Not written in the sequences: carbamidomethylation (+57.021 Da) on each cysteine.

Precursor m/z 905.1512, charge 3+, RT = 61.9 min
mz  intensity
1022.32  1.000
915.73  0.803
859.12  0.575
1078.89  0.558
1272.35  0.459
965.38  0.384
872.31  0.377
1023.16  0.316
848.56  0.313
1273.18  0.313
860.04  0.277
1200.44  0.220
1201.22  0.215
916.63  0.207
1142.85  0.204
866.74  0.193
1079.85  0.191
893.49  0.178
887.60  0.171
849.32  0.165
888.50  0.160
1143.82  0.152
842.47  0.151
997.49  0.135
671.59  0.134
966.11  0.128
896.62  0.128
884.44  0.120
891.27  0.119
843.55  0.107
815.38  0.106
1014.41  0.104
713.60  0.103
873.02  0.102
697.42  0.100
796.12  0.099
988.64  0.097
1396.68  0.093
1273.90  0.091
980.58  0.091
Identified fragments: y13++ 671.59, y7+ 713.60, b16++ or y15++ 815.38, y24+++ 848.56, y16++ 859.12, y25+++ 872.31, b9+ 884.44, y17++ 915.73, y18++ 965.38, b10-NH3+ 980.58, b10+ 997.49, y19++ 1022.32, y20++ 1078.89, y21++ 1142.85, y22++ 1200.44, y24++ 1272.35
Candidate: VAGSDQLNVISCQGLSQSRPGISLVK, 90%
Mods: only the fixed ones; Molecular formula: C114H197N35O39S; Intensity explained: 59%; Backbone bonds with an ion: 11 of 25

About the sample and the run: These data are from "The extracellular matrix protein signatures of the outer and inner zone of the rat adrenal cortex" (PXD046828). The sample comes from Rattus norvegicus. The study compares the extracellular matrix proteome of the outer fraction (capsule, subcapsular cells and zona glomerulosa) and the inner fraction (zona fasciculata/reticularis) of the rat adrenal cortex after decellularization. Samples from male and female rats (three pooled samples per sex and fraction, five animals each) were also compared by sex using label-free quantification. Proteolysis: trypsin. Setup: LTQ Orbitrap Velos, CID. Fragment tolerance: 0.5 m/z.